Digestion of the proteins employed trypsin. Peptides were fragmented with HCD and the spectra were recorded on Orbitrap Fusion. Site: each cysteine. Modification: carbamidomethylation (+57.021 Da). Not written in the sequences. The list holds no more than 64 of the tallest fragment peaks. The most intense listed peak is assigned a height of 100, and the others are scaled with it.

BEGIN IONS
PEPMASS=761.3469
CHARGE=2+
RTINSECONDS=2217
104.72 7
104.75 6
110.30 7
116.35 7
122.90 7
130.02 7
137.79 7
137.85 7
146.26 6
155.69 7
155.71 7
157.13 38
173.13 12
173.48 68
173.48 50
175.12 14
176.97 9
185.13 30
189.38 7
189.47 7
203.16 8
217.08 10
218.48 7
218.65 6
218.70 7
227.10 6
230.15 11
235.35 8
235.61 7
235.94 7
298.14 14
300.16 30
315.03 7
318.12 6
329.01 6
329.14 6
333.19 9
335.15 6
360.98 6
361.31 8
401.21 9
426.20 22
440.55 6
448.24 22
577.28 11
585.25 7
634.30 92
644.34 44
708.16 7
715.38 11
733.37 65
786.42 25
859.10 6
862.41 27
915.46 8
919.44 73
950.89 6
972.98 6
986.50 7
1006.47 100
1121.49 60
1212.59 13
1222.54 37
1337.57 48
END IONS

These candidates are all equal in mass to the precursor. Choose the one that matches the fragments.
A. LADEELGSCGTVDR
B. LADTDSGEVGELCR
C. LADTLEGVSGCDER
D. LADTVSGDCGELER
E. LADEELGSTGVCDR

B

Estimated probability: 99%
Identified fragments:
mz,ion
175.12,y1+
335.15,y2+
448.24,y3+
577.28,y4+
634.30,y5+
733.37,y6+
862.41,y7+
919.44,y8+
1006.47,y9+
1121.49,y10+
1222.54,y11+
1337.57,y12+
185.13,b2+
300.16,b3+
401.21,b4+
318.12,y2-NH3+
585.25,b6-H2O+
157.13,a2+
217.08,int(DT)